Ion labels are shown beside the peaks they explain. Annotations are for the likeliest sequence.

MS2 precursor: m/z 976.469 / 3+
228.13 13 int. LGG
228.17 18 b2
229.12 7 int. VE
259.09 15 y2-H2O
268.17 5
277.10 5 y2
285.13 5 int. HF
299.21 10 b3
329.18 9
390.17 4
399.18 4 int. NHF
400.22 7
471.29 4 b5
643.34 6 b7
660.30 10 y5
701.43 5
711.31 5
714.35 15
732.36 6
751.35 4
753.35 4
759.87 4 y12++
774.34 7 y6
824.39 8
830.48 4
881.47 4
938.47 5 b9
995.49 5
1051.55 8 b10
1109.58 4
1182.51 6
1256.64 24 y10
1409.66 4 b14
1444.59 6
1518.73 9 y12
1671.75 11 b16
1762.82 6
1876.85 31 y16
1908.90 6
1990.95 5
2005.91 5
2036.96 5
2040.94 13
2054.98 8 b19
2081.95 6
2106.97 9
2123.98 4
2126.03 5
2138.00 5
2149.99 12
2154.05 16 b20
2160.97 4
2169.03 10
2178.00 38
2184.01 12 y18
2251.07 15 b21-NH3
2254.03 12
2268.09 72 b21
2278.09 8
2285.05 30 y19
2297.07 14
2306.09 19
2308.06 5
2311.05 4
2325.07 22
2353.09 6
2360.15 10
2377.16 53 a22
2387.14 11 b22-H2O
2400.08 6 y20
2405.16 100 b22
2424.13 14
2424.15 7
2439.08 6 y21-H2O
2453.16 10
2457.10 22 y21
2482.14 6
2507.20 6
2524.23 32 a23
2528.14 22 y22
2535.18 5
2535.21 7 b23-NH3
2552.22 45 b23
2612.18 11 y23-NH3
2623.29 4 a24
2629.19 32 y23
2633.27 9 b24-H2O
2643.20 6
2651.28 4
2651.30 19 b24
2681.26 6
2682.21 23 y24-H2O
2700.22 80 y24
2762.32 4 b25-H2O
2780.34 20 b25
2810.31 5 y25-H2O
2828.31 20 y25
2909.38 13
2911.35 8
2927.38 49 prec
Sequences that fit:
* VKATAGDTH(cam)LGGEDFDNRLVNHFVEE (0.90)
Modifications: carbamidomethylation on H9 | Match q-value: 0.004 | Organism: Homo sapiens | Measured neutral mass: 2926.385 Da | Order not shown by the fragments: G11-D14, F15-D16, N17-L19

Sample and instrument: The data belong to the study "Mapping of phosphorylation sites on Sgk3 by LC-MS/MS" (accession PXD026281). Sample source (organism): Homo sapiens. Sample conditions: strain: HEK 293T cells (expression host); material: purified recombinant Sgk3 protein; extract: GluC digest. The digestion used Glu-C. Run on Q Exactive. Fragment peaks have been charge-reduced to 1+ wherever their charge could be determined.